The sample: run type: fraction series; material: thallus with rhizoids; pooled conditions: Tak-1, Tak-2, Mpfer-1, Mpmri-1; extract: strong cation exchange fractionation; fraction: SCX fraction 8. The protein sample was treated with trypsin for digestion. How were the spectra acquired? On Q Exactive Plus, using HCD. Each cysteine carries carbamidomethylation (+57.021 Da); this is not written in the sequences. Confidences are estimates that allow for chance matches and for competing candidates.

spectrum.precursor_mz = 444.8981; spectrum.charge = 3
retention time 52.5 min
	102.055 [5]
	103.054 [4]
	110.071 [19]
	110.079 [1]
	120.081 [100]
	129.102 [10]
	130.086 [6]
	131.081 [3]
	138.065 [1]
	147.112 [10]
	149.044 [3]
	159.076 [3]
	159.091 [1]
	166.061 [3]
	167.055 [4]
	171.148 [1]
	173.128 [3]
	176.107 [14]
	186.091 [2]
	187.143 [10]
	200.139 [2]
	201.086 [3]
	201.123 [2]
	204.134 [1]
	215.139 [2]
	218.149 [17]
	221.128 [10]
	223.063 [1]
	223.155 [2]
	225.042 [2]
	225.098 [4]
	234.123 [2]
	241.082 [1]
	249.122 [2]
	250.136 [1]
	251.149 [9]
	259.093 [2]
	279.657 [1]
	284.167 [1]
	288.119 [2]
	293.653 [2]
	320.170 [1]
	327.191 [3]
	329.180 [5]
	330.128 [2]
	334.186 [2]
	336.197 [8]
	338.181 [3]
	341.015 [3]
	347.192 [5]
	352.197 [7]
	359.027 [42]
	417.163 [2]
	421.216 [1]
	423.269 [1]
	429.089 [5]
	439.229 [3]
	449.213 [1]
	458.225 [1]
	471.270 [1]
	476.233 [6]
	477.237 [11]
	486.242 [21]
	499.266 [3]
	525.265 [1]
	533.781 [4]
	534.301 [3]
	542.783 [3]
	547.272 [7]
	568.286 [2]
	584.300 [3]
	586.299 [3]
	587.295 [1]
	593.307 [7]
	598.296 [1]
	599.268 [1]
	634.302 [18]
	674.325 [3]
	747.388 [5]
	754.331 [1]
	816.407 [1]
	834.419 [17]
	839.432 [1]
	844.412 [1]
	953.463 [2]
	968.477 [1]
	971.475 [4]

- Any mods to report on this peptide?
  No, none.

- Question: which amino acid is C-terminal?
  The residue is lysine (K).

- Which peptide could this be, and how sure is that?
  FTLHSISAEEAK
ID confidence: 99%

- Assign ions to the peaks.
  F immonium 120.08
y9^2 486.24
H immonium 110.07
y6 634.30
y8 834.42
y2 218.15
y9-H2O^2 477.24
a2 221.13
y1-H2O 129.10
TL-CO internal 187.14
y1 147.11
LH internal 251.15
y5 547.27
y11^2 593.31
TLH internal 352.20
y1-NH3 130.09
y4 476.23
y7 747.39
y3-H2O 329.18
y3 347.19
E immonium 102.06
y9 971.48
HS internal 225.10
y10-H2O^2 533.78
LHS internal 338.18
y11-H2O^2 584.30
y10^2 542.78
SA-CO internal 131.08
AE internal 201.09
SA internal 159.08
b5 586.30
TLHS internal 439.23
b4 499.27
SAE internal 288.12
y2-NH3 201.12
LH-CO internal 223.16
b2 249.12
AEE internal 330.13
b5-H2O 568.29
TL internal 215.14
TLH-H2O internal 334.19
SAEE internal 417.16
EE internal 259.09
y2-H2O 200.14
y9-H2O 953.46
b5^2 293.65
y4-H2O 458.23
b8-H2O 839.43
LHS-H2O internal 320.17
a4 471.27
EE-H2O internal 241.08
b4^2 250.14
b9-H2O 968.48
y8-H2O 816.41

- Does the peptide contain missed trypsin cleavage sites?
  Missed cleavages: none.